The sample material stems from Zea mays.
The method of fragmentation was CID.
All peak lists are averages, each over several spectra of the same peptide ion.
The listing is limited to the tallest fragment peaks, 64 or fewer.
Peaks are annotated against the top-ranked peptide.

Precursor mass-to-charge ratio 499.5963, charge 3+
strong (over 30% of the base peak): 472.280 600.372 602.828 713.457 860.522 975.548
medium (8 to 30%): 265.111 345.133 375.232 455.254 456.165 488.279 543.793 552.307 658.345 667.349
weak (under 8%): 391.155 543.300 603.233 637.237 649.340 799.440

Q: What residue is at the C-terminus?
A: Arginine (R).

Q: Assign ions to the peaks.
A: y4 at 472.280, y5 at 600.372, y6 at 713.457, y8 at 975.548, y10++ at 602.828, y7 at 860.522, y11++ at 667.349, int. TQD at 345.133, y11-H2O++ at 658.345, y4-NH3 at 455.254, y9-NH3++ at 543.793, y9++ at 552.307, y8++ at 488.279, a2 at 265.111, y3 at 375.232, y9-H2O++ at 543.300, int. QDF at 391.155, b5 at 637.237

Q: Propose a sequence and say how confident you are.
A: YETQDFLKPSLR
How sure: 0.99

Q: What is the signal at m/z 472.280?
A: Assignment for m/z 472.280: y4, i.e. the last 4 residues (PSLR), charge 1+.

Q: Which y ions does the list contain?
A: y3, y4, y5, y6, y7, y8, y9, y10 and y11.

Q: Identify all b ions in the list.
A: b5.